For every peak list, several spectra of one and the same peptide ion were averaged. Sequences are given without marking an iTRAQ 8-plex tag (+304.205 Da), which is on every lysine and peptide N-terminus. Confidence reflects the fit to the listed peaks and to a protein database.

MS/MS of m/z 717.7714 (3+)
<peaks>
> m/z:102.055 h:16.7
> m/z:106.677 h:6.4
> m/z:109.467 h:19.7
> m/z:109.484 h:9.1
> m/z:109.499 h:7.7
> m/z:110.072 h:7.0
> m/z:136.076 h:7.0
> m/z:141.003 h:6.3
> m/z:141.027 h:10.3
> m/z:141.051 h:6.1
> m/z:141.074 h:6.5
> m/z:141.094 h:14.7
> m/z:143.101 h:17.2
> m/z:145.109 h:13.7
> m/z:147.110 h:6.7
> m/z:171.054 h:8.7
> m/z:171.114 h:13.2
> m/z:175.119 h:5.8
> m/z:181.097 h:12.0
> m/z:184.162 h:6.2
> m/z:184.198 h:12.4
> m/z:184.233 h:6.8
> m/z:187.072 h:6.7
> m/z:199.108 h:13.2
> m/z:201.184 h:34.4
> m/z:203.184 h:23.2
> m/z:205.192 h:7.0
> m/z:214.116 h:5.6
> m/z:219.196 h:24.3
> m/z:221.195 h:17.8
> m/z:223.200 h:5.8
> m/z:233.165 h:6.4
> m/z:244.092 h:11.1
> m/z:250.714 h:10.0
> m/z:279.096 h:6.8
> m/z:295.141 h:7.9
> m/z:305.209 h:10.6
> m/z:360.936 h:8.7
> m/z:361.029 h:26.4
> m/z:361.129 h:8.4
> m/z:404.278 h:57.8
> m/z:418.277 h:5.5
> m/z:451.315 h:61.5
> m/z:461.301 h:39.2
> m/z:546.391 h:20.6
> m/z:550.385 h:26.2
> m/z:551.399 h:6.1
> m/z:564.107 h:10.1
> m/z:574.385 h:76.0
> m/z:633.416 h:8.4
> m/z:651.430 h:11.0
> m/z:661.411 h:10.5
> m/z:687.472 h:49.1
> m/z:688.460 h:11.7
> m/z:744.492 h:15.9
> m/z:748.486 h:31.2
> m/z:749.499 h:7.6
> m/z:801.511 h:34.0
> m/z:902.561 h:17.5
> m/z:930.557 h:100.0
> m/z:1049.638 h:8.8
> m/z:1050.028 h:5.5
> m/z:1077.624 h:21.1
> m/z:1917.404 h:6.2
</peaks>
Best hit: VGLIGGEFIVNPTVK, probability 99%
Mods: only the fixed ones
Chemical formula: C86[13C]14H167N23[15N]2O26
Calculated monoisotopic mass: 2150.2924 Da
Backbone bonds with an ion: 12 of 14
From protein: Polyribonucleotide nucleotidyltransferase 1, chloroplastic (PNP1, Q8GZQ3)
Position in protein: 237-251
Taxon: Arabidopsis thaliana
Residues the ladder does not order: I9-N11
Annotation:
y1: 451.315
y2: 550.385
y3: 651.430
y4: 748.486
b1: 404.278
b2: 461.301
b3: 574.385
b4: 687.472
b5: 744.492
b6: 801.511
b7: 930.557
b8: 1077.624
y3-H2O: 633.416
a3: 546.391
a7: 902.561
a8: 1049.638
internal-GL: 171.114
internal-PT-H2O: 181.097
internal-GE: 187.072
internal-PT: 199.108
internal-VN: 214.116
internal-GGE: 244.092
imm. E: 102.055
whole tag: 305.209
y4 isotope: 749.499

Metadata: Source organism: Arabidopsis thaliana. Spectra were acquired by HCD fragmentation.